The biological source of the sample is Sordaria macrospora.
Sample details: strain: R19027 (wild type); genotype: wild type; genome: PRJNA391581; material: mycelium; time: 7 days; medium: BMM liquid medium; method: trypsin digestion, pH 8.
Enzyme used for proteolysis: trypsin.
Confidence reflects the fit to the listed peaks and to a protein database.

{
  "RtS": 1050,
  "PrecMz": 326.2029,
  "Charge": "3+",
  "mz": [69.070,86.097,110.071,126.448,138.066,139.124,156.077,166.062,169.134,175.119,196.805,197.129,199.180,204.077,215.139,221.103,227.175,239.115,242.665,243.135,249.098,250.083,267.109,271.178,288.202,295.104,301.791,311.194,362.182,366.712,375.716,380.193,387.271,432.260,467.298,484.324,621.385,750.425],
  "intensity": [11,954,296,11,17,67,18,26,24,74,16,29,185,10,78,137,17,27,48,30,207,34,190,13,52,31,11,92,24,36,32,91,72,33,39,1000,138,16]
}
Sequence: LIEHPVIR
Confidence in the match: secure, 99%
Theoretical neutral mass: 975.5866 Da
Precursor mass error: +0.3 ppm
Intensity explained: 91%
From protein: Cytochrome b5 heme-binding domain-containing protein (SMACR_08743, A0A8S9A0V0)
Protein positions: 411-418
Species: Sordaria macrospora
Measured neutral mass: 975.587 Da
Order taken from the database: none
Matched peaks:
86.097 → Imm-L/I
110.071 → Imm-H
169.134 → internal-PV-CO
175.119 → y1
197.129 → internal-PV
199.180 → a2
215.139 → internal-IE-CO
227.175 → b2
239.115 → internal-EH-CO
242.665 → y4²⁺
243.135 → internal-IE
249.098 → internal-EH-H2O
267.109 → internal-EH
271.178 → y2-NH3
288.202 → y2
311.194 → y5²⁺
362.182 → internal-IEH-H2O
366.712 → y6-H2O²⁺
375.716 → y6²⁺
380.193 → internal-IEH
387.271 → y3
432.260 → y7²⁺
467.298 → y4-NH3
484.324 → y4
621.385 → y5
750.425 → y6